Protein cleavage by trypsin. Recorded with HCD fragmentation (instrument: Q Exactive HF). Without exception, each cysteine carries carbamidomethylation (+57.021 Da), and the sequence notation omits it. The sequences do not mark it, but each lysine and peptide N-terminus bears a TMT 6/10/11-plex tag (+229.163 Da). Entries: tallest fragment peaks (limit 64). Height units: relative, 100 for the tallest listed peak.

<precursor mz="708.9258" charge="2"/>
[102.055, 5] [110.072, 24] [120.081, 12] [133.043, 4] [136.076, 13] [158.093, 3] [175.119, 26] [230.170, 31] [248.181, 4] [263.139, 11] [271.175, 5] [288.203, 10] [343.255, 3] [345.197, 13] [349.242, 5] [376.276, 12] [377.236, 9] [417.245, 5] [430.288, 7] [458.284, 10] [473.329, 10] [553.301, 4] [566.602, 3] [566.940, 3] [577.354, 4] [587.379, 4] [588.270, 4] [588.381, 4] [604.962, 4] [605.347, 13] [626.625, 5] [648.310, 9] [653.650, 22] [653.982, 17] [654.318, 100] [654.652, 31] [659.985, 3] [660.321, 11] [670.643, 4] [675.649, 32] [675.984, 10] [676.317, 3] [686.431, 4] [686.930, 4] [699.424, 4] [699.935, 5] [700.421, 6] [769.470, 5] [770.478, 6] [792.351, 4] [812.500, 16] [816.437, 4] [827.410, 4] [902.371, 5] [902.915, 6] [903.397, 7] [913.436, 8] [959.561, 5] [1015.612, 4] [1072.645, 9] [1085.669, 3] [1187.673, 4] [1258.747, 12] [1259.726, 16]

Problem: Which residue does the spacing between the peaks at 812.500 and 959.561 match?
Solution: The spacing of 147.061 matches phenylalanine (F), whose residue mass is 147.068.

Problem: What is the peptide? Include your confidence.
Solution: DLFPNLTVIR
Match confidence: firm

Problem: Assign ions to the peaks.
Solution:
120.081	imm. F
158.093	y1-NH3
175.119	y1
230.170	tag ion
271.175	y2-NH3
288.203	y2
345.197	b1
430.288	a2
458.284	b2
577.354	a3
605.347	b3
700.421	p-NH3++
812.500	y7
816.437	b5
959.561	y8
1072.645	y9

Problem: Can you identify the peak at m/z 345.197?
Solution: m/z 345.197 is labelled b1, which refers to the first residue (D), charge 1+.